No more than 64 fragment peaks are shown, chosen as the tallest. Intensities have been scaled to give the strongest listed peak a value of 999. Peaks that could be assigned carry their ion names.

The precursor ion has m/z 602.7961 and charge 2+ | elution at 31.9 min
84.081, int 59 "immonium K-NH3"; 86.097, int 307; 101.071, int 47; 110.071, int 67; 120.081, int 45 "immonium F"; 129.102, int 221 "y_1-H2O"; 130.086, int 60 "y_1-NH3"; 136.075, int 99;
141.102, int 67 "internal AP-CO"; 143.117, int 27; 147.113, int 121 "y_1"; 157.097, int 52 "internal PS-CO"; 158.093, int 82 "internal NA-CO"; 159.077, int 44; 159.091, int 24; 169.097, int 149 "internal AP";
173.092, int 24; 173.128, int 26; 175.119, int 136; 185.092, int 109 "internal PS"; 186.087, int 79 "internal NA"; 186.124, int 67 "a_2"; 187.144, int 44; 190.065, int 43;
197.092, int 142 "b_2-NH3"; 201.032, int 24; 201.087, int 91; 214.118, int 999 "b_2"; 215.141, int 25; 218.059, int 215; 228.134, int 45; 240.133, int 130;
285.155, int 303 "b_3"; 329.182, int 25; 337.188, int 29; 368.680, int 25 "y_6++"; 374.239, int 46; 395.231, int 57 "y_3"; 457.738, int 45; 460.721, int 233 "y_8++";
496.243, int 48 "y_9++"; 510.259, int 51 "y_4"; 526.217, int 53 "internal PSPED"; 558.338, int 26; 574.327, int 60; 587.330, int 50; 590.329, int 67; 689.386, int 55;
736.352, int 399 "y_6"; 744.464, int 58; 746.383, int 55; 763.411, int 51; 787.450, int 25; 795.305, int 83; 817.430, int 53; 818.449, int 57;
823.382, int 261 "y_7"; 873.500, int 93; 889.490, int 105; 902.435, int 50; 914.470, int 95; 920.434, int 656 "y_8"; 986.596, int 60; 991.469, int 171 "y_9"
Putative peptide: VNAPSPEDTFK
Probability: 0.99
Intensity explained: 63%; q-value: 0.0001; Neutral mass: 1203.578 Da

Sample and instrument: The sample was digested using trypsin.